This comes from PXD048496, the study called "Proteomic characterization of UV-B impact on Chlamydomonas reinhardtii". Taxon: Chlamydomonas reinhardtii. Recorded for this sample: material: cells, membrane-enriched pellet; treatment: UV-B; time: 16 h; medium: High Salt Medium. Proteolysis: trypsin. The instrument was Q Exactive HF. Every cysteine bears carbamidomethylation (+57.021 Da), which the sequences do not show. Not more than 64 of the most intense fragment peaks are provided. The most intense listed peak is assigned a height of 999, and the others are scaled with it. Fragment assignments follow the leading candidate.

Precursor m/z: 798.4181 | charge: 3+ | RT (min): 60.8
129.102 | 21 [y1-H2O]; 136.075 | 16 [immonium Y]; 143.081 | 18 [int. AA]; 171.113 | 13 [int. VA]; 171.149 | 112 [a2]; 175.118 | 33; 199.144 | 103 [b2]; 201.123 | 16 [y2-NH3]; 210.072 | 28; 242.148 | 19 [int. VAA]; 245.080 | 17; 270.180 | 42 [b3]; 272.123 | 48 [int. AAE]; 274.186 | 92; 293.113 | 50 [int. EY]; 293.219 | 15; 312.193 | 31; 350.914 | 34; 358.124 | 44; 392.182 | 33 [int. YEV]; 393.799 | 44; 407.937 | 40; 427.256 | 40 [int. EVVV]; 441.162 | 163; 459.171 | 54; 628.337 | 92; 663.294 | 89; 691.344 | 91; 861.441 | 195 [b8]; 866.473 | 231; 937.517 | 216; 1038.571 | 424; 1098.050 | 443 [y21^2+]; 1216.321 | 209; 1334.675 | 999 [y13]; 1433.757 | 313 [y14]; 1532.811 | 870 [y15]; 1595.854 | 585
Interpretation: VVAAEYEVVVVDKEATSVTDAAK
ID confidence: 60%
Lower-ranked matches: something unlisted (40%)
Neutral mass: 2392.232 Da